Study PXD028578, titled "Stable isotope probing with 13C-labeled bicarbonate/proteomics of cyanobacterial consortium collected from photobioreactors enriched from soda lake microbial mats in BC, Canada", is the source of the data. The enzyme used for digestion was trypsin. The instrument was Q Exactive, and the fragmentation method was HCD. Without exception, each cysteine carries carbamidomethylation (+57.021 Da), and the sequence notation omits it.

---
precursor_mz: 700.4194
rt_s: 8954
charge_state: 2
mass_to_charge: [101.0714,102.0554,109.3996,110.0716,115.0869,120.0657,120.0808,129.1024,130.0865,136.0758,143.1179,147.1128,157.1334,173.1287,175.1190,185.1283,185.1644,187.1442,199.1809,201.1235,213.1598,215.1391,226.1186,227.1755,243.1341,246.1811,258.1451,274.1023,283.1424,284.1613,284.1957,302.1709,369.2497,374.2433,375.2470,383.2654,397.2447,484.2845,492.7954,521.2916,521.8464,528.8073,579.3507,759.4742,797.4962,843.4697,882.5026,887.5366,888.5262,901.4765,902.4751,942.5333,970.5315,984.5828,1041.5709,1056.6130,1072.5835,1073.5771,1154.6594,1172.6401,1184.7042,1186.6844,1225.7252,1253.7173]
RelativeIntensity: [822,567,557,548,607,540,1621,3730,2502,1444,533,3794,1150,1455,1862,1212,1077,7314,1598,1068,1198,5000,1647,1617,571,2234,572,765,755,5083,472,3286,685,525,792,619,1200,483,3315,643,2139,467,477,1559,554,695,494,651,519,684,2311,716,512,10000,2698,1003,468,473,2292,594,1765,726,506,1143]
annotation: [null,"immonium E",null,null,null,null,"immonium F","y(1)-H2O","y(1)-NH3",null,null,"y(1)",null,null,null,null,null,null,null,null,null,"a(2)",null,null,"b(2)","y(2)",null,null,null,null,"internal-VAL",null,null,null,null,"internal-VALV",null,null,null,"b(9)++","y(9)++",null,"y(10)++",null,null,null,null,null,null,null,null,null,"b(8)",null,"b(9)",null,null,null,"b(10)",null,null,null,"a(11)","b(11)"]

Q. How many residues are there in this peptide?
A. 12 amino acid residues.

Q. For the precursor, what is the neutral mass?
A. The neutral mass is 1398.824 Da, from (m/z − 1.00728) × 2.

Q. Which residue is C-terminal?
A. Lysine [K].

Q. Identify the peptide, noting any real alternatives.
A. LEDIRFPVALVK [firm, 99%]

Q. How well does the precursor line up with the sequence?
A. A theoretical m/z of 700.4190 puts the error at +0.5 ppm.

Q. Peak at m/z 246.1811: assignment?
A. m/z 246.1811 corresponds to y(2), i.e. the last 2 residues (VK), charge 1+.